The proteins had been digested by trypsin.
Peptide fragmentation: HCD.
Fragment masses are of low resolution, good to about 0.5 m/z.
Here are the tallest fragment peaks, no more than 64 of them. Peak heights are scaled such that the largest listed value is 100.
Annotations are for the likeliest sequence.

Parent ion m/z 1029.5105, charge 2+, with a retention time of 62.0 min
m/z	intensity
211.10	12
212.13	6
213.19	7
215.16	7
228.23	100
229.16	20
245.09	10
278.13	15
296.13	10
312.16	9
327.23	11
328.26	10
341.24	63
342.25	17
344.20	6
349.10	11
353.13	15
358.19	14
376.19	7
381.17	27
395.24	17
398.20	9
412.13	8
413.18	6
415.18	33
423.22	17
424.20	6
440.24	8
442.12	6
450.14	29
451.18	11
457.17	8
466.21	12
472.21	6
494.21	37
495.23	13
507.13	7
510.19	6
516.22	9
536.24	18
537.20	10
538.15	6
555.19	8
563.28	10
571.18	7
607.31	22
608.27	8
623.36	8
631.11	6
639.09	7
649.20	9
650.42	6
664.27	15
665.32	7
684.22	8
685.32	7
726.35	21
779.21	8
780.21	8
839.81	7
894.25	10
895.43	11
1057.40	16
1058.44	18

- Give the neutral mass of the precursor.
  2057.006 Da; that is (m/z − 1.00728) times 2.

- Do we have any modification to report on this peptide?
  No modifications to list.

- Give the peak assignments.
  278.13 [y2], 349.10 [y3], 450.14 [y4], 563.28 [y5], 664.27 [y6], 894.25 [y8], 1057.40 [y9], 228.23 [b2], 341.24 [b3], 440.24 [b4], 555.19 [b5], 684.22 [b6], 211.10 [b2-NH3], 423.22 [b4-NH3], 780.21 [b7-NH3], 412.13 [a4], 424.20 [b4-NH3 isotope], 451.18 [y4 isotope], 665.32 [y6 isotope]

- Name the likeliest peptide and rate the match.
  LNLVDELGFYDDTITAMK
Confidence: secure

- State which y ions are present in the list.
  y2, y3, y4, y5, y6, y8 and y9.

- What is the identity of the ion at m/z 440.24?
  m/z 440.24 is b4: the first 4 residues (LNLV), charge 1+.

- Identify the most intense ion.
  m/z 228.23, ion b2, the first 2 residues (LN), charge 1+.

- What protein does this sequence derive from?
  Putative signal peptide peptidase SppA (sppA, O34525), residues 259 to 276.